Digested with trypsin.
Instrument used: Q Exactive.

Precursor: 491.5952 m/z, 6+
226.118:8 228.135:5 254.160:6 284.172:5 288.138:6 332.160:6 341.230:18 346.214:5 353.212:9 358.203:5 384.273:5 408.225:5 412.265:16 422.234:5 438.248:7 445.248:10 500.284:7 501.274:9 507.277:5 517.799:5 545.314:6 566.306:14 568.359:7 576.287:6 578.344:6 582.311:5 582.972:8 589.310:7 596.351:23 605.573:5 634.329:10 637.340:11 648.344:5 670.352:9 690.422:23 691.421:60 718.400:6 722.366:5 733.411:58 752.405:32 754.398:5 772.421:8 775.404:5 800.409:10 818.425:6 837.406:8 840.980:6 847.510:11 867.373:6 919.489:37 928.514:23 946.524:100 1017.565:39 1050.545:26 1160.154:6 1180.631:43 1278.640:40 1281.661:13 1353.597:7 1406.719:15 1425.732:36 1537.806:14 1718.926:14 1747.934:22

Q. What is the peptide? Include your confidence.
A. RLAAPSHWMLDKLSGTYAPRPSAGPHK (99%)

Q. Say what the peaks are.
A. internal AGP 226.12, internal PR 254.16, y2 284.17, internal YAP 332.16, b3 341.23, b7-H2O^2+ 358.20, a4 384.27, b4 412.27, y4 438.25, y10-H2O^2+ 500.28, b13^3+ 507.28, internal PRPSAG 566.31, a6 568.36, b6-H2O 578.34, b10^2+ 582.31, b6 596.35, b7 733.41, b8 919.49, y9-H2O 928.51, y9 946.52, y10 1017.57, b9 1050.55, y11 1180.63, b11 1278.64, y12 1281.66, b12 1406.72, y14 1425.73

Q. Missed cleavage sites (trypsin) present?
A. The count is 2, after R1 and K12.